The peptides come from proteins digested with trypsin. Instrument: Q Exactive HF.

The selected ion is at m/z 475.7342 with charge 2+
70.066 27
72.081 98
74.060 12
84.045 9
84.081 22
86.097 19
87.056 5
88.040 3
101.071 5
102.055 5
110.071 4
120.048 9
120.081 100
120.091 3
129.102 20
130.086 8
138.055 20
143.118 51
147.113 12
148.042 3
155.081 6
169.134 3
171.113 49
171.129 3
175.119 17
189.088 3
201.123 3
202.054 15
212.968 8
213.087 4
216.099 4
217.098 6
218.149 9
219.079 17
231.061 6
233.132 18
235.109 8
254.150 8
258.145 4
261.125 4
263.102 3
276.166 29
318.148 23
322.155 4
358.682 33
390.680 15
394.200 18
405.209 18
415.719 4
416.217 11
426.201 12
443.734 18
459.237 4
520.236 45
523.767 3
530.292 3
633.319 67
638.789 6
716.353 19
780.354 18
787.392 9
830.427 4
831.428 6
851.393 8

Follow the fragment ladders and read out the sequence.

The neutral mass of the precursor (m/z 475.7342, 2+) is 949.454 Da.

y series (read from the C-terminus; start 19.018, water plus a proton):
y1 175.119: +156.101 = R
y2 276.166: +101.047 = T
y3 405.209: +129.043 = E
y4 520.236: +115.027 = D
y5 633.319: +113.083 = L/I
y6 780.354: +147.035 = M(+15.99)
y7 851.393: +71.039 = A
From the last y ion up to MH+: 99.07 = V

b ions: N-terminus first, starting mass one proton (1.007):
b2 171.113: +170.106 = a mass that would fit A + V, or G + L/I
b3 318.148: +147.035 = M(+15.99)

The matched peptide is VAM(ox)IDETR, calculated mass 949.454 Da. The steps do not tell L from I, so the letters chosen there are not shown by the ladders.

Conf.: very strong
Peak assignments: 72.081 immonium V, 74.060 immonium T, 84.045 immonium E-H2O, 86.097 immonium L/I, 88.040 immonium D, 102.055 immonium E, 143.118 a2, 171.113 b2, 175.119 y1, 219.079 internal-AM(ox), 233.132 internal-M(ox)I-CO, 254.150 b3-CH4SO, 261.125 internal-M(ox)I, 276.166 y2, 318.148 b3, 358.682 y6-CH4SO^2+, 390.680 y6^2+, 394.200 y7-CH4SO^2+, 405.209 y3, 426.201 y7^2+, 443.734 precursor-CH4SO^2+, 520.236 y4, 633.319 y5, 716.353 y6-CH4SO, 780.354 y6, 787.392 y7-CH4SO, 851.393 y7